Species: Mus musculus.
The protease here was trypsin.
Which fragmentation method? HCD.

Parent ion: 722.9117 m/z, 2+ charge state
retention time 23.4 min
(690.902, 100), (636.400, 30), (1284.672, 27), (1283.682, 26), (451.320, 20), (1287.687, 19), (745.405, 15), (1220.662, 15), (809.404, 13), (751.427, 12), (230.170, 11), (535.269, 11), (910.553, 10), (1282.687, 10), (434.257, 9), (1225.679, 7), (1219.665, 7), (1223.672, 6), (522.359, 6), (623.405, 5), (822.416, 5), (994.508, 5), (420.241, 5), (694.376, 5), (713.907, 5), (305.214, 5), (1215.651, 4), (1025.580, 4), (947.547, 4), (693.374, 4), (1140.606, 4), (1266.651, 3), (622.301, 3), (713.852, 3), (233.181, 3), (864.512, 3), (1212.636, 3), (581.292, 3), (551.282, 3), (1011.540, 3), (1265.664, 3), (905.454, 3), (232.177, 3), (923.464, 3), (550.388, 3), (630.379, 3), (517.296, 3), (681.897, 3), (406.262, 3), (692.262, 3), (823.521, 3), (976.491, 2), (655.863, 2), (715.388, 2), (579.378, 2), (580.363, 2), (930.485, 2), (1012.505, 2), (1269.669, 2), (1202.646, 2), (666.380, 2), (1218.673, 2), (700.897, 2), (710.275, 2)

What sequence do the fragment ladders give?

Precursor (2+) at m/z 722.9117: neutral mass 1443.809 Da.

y series, read from the C-terminus, starting from water plus a proton (19.018):
y1 451.320: +432.302 = K(+304.21)
y2 522.359: +71.039 = A
y3 623.405: +101.046 = T
y5 823.521: +200.116 = a gap, perhaps L/I + S, or T + V
y6 910.553: +87.032 = S
y7 1025.580: +115.027 = D
End of the y ladder to MH+: 419.24 = D with the terminal +304.21

b series (read from the N-terminus; start 1.007, a proton):
b1 420.241: +419.234 = D with the terminal +304.21
b2 535.269: +115.028 = D
b3 622.301: +87.032 = S
b5 822.416: +200.115 = a gap, perhaps L/I + S, or T + V
b6 923.464: +101.048 = T
b7 994.508: +71.044 = A
Going from the last b ion to the whole peptide (MH+ minus water): 432.30 = K(+304.21)

Combined: [TMTpro]-DDS[200.115]TAK[TMTpro]. These steps give only the mass of each gap.

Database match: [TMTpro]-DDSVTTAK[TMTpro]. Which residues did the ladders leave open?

VT accounts for the 200.115 gap (calc. 200.116).
Its calculated mass is 1443.807 Da, and the precursor gives 1443.809.

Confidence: 99%
Matched peaks: y1 (451.320), b2 (535.269), y6 (910.553), y2 (522.359), y3 (623.405), b5 (822.416), b7 (994.508), b1 (420.241), p-H2O²⁺ (713.907), intact tag (305.214), y7 (1025.580), b3 (622.301), b6-H2O (905.454), b6 (923.464), y5 (823.521), b7-H2O (976.491)